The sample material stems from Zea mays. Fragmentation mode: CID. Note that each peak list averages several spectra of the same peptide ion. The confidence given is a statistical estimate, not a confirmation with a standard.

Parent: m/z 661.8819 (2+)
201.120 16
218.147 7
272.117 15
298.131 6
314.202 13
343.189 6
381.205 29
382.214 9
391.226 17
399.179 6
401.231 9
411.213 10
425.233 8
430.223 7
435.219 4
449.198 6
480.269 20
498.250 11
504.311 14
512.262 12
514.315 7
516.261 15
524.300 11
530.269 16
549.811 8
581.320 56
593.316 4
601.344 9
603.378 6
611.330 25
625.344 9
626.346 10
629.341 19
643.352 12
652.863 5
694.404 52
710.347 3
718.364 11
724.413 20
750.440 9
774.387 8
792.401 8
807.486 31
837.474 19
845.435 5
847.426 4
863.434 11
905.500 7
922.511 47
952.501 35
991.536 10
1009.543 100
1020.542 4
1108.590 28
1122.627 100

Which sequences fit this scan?
TVLSDLITVYAK 0.99

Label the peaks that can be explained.
201.120 = b2, 218.147 = y2, 314.202 = b3, 381.205 = y3, 382.214 = y3 M+1, 401.231 = b4, 435.219 = internal TVYA, 480.269 = y4, 498.250 = b5-H2O, 516.261 = b5, 581.320 = y5, 601.344 = a6, 611.330 = b6-H2O, 629.341 = b6, 652.863 = prec-H2O^2, 694.404 = y6, 724.413 = b7-H2O, 807.486 = y7, 922.511 = y8, 991.536 = y9-H2O, 1009.543 = y9, 1122.627 = y10

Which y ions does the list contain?
y2, y3, y4, y5, y6, y7, y8, y9 and y10.

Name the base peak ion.
What appears at m/z 1009.543 is y9, namely the last 9 residues (SDLITVYAK), charge 1+.